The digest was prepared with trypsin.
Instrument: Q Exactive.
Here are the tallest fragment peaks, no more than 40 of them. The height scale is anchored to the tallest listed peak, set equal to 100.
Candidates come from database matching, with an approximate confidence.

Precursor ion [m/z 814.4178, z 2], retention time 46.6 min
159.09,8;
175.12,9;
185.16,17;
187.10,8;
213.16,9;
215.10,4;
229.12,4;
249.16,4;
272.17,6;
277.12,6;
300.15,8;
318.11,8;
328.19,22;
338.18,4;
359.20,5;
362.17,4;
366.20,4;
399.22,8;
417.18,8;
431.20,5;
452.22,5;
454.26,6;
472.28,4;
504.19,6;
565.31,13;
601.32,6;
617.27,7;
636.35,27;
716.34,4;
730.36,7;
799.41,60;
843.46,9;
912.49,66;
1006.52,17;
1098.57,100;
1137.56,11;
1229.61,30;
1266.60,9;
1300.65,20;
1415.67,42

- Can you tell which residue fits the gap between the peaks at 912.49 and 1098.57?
  Gap of 186.08 observed, consistent with residue mass 186.08 for tryptophan (W).

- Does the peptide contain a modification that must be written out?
  No modification to report.

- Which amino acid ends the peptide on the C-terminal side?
  Arginine [R].

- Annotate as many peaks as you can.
  175.12 [y1 +R]; 338.18 [y2 +Y]; 452.22 [y3 +N]; 565.31 [y4 +L]; 636.35 [y5 +A]; 799.41 [y6 +Y]; 912.49 [y7 +L]; 1098.57 [y8 +W]; 1229.61 [y9 +M]; 1300.65 [y10 +A]; 1415.67 [y11 +D]; 213.16 [b2 +VL]; 328.19 [b3 +D]; 399.22 [b4 +A]; 716.34 [b6 +MW]; 185.16 [a2]; 229.12 [int. LD]; 300.15 [int. LDA]; 318.11 [int. DAM]; 504.19 [int. DAMW]; 159.09 [imm(W)]

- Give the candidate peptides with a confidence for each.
  VLDAMWLYALNYR (prob. 0.99)

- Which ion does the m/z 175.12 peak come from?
  The m/z 175.12 peak is y1, meaning the last residue (R), charge 1+.